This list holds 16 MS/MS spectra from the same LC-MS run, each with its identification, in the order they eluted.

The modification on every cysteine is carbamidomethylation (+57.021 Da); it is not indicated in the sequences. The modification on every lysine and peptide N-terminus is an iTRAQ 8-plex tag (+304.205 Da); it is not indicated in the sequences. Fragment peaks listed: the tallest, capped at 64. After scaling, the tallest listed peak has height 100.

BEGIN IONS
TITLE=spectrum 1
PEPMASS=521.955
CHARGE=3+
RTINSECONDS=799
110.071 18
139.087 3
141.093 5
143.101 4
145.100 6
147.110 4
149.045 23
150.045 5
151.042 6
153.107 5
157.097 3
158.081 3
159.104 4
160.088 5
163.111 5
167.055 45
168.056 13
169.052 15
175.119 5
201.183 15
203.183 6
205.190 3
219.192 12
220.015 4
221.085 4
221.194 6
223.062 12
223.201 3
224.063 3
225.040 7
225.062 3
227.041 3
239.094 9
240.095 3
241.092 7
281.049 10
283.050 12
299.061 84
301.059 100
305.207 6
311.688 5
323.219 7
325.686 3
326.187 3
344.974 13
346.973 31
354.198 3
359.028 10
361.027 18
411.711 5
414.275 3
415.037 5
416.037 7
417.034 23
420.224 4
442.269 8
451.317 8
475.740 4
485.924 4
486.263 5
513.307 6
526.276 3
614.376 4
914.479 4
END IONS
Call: HAHGDQYK
Match confidence: 90%
Peaks accounted for:
451.32 y1
614.38 y2
914.48 y5
526.28 y6++
442.27 b1
513.31 b2
325.69 b3++
354.20 b4++
411.71 b5++
475.74 b6++
414.28 a1
110.07 immonium H

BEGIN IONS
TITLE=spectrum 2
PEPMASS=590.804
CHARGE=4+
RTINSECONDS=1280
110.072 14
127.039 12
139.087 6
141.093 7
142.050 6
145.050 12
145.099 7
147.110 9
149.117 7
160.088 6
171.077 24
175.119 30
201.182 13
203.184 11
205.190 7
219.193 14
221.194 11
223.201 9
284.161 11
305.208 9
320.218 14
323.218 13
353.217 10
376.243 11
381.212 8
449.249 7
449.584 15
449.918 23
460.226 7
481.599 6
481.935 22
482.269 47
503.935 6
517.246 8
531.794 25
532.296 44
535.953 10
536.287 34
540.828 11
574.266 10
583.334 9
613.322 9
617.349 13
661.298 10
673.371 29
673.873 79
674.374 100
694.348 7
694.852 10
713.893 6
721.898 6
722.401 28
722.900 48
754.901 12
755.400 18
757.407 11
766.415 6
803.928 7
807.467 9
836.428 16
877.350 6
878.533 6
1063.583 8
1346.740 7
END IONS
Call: VKEDYGGSSPASGGGGGGGR
Match confidence: 90%
Peaks accounted for:
175.12 y1
460.23 y6
517.25 y7
574.27 y8
661.30 y9
540.83 b4++
722.90 b8++
766.42 b9++
713.89 b8-H2O++
757.41 b9-H2O++

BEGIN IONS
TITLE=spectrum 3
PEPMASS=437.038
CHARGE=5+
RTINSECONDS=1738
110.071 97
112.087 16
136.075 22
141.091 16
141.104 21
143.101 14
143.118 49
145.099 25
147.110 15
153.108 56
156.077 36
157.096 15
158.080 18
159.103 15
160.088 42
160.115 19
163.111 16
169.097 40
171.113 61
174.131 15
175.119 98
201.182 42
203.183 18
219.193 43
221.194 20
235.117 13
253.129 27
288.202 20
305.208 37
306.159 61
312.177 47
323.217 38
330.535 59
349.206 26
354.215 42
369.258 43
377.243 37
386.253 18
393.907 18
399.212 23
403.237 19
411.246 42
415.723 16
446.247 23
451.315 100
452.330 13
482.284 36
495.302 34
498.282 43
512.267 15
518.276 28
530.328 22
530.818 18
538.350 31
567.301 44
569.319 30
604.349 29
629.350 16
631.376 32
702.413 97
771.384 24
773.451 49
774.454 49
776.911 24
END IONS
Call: KHDAFETDFAVHR
Match confidence: 99%
Peaks accounted for:
175.12 y1
312.18 y2
411.25 y3
482.28 y4
629.35 y5
369.26 b1++
495.30 b3++
330.54 b3+++
530.82 b4++
354.22 b4+++
604.35 b5++
403.24 b5+++
446.25 b6+++
776.91 b8++
518.28 b8+++
567.30 b9+++
110.07 immonium H
112.09 immonium R-NH3

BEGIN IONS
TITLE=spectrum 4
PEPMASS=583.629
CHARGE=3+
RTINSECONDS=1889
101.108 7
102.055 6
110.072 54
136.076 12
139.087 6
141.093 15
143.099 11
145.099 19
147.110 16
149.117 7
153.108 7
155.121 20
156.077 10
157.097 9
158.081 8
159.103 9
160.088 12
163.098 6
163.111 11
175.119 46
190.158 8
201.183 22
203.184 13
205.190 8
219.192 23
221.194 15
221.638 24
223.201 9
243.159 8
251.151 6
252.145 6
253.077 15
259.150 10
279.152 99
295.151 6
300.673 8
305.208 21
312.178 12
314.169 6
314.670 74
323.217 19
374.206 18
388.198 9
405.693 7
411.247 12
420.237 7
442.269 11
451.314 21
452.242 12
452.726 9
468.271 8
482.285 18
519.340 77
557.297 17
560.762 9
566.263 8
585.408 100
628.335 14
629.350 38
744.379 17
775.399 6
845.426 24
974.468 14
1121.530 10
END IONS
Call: HDAFETDFAVHR
Match confidence: 99%
Peaks accounted for:
175.12 y1
312.18 y2
411.25 y3
482.29 y4
629.35 y5
744.38 y6
845.43 y7
974.47 y8
1121.53 y9
442.27 b1
221.64 b1++
557.30 b2
279.15 b2++
628.34 b3
314.67 b3++
775.40 b4
452.73 b5++
560.76 b7++
295.15 y2-NH3
102.06 immonium E
110.07 immonium H

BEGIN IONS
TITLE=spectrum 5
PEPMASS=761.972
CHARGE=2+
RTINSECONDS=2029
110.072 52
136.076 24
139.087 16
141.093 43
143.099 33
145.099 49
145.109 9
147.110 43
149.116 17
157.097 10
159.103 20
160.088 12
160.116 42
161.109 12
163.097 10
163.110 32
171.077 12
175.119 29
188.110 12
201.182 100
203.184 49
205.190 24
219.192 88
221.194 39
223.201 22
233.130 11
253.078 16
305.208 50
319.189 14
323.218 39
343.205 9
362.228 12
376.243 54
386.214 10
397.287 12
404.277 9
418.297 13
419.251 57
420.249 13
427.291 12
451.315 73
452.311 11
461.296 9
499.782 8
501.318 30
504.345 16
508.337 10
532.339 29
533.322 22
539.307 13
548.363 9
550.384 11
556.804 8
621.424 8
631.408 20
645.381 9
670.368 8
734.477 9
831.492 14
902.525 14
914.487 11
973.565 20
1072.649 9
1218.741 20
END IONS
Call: NIVEAAAVK
Match confidence: 99%
Peaks accounted for:
451.32 y1
550.38 y2
621.42 y3
419.25 b1
532.34 b2
631.41 b3
831.49 b5
902.53 b6
973.57 b7
1072.65 b8
504.35 a2

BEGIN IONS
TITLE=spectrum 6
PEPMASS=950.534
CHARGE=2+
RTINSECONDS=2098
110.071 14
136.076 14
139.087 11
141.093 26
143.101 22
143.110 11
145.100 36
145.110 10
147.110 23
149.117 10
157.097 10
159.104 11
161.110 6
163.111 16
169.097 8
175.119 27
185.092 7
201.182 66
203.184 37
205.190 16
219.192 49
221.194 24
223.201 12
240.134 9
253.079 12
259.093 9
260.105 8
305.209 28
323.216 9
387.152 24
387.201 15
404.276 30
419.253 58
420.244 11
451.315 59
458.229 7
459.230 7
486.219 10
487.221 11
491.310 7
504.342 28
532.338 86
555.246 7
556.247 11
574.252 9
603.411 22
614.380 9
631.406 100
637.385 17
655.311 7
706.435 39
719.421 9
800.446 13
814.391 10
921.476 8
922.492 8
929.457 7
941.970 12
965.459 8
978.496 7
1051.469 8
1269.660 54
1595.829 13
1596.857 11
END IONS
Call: NLVPGESVYGEK
Match confidence: 99%
Peaks accounted for:
451.32 y1
637.39 y3
800.45 y4
1269.66 y9
419.25 b1
532.34 b2
631.41 b3
614.38 b3-NH3
504.34 a2
603.41 a3
136.08 immonium Y

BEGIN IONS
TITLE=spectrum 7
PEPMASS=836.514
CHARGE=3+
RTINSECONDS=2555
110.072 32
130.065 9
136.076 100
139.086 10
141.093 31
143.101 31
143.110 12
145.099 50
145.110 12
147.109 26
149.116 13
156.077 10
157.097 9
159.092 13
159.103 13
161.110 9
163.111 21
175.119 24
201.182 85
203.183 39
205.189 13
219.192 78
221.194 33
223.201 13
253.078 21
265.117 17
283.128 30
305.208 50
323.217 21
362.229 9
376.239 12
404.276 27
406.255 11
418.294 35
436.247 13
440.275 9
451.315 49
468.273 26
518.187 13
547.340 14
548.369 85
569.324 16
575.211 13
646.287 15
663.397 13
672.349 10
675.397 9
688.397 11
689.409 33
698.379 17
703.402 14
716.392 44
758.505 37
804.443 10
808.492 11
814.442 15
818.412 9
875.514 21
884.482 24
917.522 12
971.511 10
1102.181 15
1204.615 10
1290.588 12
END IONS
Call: IEQELGTEIKPIPK
Match confidence: 99%
Peaks accounted for:
451.32 y1
548.37 y2
758.51 y4
418.29 b1
547.34 b2
675.40 b3
804.44 b4
917.52 b5
1204.62 b8
875.51 b10++

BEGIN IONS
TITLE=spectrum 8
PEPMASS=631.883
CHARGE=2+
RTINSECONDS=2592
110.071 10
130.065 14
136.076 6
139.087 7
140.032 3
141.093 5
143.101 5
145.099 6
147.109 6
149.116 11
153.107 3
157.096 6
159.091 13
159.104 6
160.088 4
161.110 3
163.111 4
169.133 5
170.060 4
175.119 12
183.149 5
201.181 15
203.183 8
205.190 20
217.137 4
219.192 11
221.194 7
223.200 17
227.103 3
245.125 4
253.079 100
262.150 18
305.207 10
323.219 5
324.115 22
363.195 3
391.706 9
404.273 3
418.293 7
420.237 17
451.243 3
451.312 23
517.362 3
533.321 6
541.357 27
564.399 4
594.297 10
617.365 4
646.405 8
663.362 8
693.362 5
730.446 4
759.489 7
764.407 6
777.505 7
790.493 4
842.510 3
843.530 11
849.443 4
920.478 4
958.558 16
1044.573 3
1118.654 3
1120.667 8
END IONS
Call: DLLIIESR
Match confidence: 90%
Peaks accounted for:
175.12 y1
262.15 y2
617.37 y5
730.45 y6
843.53 y7
420.24 b1
533.32 b2
646.41 b3
759.49 b4
245.13 y2-NH3

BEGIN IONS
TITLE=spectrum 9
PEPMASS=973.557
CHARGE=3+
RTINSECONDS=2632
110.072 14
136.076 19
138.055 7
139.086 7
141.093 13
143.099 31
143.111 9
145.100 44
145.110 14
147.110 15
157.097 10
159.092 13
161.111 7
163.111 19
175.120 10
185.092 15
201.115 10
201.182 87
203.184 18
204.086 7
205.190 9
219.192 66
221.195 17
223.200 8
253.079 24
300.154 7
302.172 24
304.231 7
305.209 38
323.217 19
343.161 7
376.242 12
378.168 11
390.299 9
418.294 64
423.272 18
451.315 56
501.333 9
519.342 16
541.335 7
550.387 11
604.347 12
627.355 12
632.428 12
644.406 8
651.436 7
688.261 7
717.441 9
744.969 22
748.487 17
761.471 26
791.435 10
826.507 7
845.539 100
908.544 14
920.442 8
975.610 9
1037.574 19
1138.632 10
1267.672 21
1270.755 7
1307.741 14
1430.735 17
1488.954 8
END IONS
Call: LTLEFTEEYPNKPPTVK
Match confidence: 99%
Peaks accounted for:
451.32 y1
550.39 y2
651.44 y3
748.49 y4
845.54 y5
423.27 y5++
1488.95 y8
744.97 y8++
826.51 y9++
418.29 b1
519.34 b2
632.43 b3
761.47 b4
908.54 b5
1138.63 b7
1267.67 b8
1430.74 b9
1037.57 b12++
501.33 b2-H2O
390.30 a1
378.17 internal-EFT
644.41 internal-PNK
136.08 immonium Y

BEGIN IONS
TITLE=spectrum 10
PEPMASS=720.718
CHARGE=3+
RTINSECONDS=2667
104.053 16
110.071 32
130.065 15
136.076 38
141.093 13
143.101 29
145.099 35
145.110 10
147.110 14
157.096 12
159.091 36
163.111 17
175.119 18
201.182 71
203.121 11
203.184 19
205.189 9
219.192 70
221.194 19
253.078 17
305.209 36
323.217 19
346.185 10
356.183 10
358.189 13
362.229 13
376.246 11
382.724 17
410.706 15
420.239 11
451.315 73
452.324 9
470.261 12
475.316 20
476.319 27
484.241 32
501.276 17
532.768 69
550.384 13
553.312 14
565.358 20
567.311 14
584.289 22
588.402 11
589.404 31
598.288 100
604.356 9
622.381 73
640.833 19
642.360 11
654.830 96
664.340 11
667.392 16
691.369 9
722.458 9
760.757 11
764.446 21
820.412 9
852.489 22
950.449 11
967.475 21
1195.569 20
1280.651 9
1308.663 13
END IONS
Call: DRDEFPMLMVGNK
Match confidence: 99%
Peaks accounted for:
451.32 y1
565.36 y2
622.38 y3
852.49 y5
420.24 b1
691.37 b3
346.19 b3++
820.41 b4
410.71 b4++
967.48 b5
484.24 b5++
532.77 b6++
1195.57 b7
598.29 b7++
1308.66 b8
654.83 b8++
950.45 b5-NH3
1280.65 a8
157.10 internal-VG
104.05 immonium M

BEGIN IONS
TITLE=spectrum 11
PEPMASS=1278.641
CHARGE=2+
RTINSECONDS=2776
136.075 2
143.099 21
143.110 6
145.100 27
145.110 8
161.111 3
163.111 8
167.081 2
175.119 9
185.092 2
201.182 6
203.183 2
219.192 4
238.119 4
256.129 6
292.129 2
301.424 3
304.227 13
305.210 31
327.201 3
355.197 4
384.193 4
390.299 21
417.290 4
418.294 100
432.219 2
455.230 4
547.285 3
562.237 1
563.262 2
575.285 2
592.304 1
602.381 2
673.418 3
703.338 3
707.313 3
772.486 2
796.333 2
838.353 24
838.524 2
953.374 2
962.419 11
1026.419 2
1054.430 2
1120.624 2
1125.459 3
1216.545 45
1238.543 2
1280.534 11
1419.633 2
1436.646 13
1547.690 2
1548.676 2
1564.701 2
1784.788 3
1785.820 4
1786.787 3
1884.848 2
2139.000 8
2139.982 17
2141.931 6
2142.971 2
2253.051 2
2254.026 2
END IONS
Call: IPSAVGYQPTLATDMGSMQER
Match confidence: 99%
Peaks accounted for:
175.12 y1
432.22 y3
563.26 y4
707.31 y6
838.35 y7
953.37 y8
1054.43 y9
1125.46 y10
1238.54 y11
1436.65 y13
1564.70 y14
1784.79 y16
2139.00 y20
418.29 b1
602.38 b3
673.42 b4
772.49 b5
1120.62 b8
1419.63 y13-NH3
1547.69 y14-NH3
390.30 a1
167.08 internal-PS-H2O
185.09 internal-PS
238.12 internal-PSA-H2O
256.13 internal-PSA
292.13 internal-YQ
355.20 internal-PSAV
575.29 internal-PSAVGY
136.08 immonium Y
305.21 tag ion

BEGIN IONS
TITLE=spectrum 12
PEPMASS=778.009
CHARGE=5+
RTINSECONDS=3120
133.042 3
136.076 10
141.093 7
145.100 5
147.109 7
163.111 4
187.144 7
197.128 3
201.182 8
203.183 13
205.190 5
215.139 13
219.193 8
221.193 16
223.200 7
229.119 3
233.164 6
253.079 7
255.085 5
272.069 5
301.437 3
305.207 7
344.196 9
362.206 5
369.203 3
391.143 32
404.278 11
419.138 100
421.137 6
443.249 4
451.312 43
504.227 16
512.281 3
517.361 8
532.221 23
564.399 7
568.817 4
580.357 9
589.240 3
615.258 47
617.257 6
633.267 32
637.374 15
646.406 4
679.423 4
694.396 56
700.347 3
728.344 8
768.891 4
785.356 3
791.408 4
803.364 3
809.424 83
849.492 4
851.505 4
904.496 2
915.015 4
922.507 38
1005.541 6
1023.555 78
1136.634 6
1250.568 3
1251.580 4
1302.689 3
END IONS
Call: VIEEDSGTYTCVATNLMGKDEITADLK
Match confidence: 90%
Peaks accounted for:
451.31 y1
564.40 y2
679.42 y3
851.51 y5
849.49 y10++
915.02 y11++
404.28 b1
517.36 b2
646.41 b3
133.04 immonium C(cam)
136.08 immonium Y

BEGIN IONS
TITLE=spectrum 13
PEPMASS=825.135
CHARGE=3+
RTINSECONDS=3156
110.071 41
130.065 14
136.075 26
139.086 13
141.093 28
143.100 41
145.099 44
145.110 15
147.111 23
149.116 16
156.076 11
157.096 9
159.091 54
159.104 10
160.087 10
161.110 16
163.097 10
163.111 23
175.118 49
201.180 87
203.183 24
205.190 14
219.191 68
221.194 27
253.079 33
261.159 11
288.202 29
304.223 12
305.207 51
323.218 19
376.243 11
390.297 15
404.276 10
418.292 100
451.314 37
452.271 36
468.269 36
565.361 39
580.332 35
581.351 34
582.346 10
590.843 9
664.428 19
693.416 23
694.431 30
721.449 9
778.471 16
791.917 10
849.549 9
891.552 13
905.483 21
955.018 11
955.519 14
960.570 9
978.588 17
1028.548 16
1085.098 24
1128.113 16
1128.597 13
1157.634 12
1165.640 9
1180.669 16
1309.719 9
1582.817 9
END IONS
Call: LFVGGLSWETTEKELR
Match confidence: 99%
Peaks accounted for:
175.12 y1
288.20 y2
849.55 y4
1180.67 y7
590.84 y7++
1309.72 y8
1582.82 y10
791.92 y10++
905.48 y13++
955.02 y14++
1028.55 y15++
418.29 b1
565.36 b2
664.43 b3
721.45 b4
778.47 b5
891.55 b6
978.59 b7
960.57 b7-H2O
390.30 a1
159.09 immonium W
955.52 y14++ iso1

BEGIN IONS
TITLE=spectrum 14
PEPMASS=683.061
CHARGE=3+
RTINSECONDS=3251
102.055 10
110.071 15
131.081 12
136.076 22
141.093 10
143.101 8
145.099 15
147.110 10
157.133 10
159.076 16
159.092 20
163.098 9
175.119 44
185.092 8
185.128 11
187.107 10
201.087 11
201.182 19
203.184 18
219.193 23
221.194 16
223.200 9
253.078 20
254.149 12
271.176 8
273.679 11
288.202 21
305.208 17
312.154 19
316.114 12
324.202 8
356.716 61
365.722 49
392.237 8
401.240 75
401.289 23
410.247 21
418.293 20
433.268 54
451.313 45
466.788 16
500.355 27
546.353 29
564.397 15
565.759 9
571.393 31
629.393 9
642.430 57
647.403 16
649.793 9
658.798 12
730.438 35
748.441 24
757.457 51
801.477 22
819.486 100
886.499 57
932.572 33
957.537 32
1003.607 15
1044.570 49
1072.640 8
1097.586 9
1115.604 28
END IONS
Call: QLTTALASAEDAAVIIR
Match confidence: 99%
Peaks accounted for:
175.12 y1
288.20 y2
401.29 y3
500.36 y4
571.39 y5
642.43 y6
757.46 y7
886.50 y8
957.54 y9
1044.57 y10
1115.60 y11
433.27 b1
546.35 b2
647.40 b3
819.49 b5
932.57 b6
1003.61 b7
271.18 y2-NH3
1097.59 y11-H2O
629.39 b3-H2O
730.44 b4-H2O
801.48 b5-H2O
1072.64 b8-H2O
131.08 internal-AS-CO
157.13 internal-AL-CO
159.08 internal-AS
185.13 internal-AL
201.09 internal-AE
316.11 internal-AED
102.06 immonium E

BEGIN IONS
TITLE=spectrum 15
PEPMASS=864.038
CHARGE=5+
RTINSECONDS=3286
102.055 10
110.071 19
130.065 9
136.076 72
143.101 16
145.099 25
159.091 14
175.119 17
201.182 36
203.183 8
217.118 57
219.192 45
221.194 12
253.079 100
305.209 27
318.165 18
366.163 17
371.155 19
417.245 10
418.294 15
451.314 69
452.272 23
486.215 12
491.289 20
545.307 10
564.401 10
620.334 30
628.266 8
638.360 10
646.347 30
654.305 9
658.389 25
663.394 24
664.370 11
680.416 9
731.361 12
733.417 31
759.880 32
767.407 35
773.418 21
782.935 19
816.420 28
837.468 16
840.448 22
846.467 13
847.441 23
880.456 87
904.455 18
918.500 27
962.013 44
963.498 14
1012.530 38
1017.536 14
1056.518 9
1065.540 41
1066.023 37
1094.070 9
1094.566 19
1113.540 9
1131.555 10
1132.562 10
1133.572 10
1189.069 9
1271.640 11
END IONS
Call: FWEIISDEHGIQPSGEYTSGVDKDLMDLQLER
Match confidence: 99%
Peaks accounted for:
175.12 y1
417.25 y3
545.31 y4
658.39 y5
773.42 y6
904.46 y7
1017.54 y8
1132.56 y9
782.94 y10++
840.45 y11++
918.50 y13++
962.01 y14++
1012.53 y15++
1094.07 y16++
452.27 b1
638.36 b2
767.41 b3
731.36 b9++
759.88 b10++
816.42 b11++
880.46 b12++
1065.54 b16++
963.50 b14-H2O++
1056.52 b16-H2O++
1189.07 b18-NH3++
371.16 internal-PSGE
102.06 immonium E
110.07 immonium H
136.08 immonium Y
159.09 immonium W
1094.57 y16++ iso1
1133.57 y9 iso1

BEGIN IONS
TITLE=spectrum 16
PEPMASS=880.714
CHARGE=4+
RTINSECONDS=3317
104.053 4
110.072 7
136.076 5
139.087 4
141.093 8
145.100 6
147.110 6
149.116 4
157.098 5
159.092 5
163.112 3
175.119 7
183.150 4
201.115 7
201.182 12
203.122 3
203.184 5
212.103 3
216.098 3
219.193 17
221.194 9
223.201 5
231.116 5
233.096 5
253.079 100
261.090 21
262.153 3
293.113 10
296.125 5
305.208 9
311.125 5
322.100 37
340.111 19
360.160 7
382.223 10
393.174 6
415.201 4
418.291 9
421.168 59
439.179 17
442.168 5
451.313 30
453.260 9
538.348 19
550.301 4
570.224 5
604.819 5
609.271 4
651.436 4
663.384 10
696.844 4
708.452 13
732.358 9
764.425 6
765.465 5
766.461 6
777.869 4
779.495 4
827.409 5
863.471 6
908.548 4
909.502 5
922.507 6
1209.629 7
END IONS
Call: NMITGTSQADCAVLIVAAGTGEFEAGISK
Match confidence: 90%
Peaks accounted for:
451.31 y1
538.35 y2
651.44 y3
708.45 y4
779.50 y5
908.55 y6
550.30 b2
663.38 b3
764.43 b4
922.51 b6
104.05 immonium M

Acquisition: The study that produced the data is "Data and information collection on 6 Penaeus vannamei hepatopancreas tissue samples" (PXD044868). Origin (species): Penaeus vannamei. Sample details: material: hepatopancreas; treatment: white spot syndrome virus infection; time: 12 h post infection. Digestion: trypsin. Instrument of acquisition: Q Exactive HF.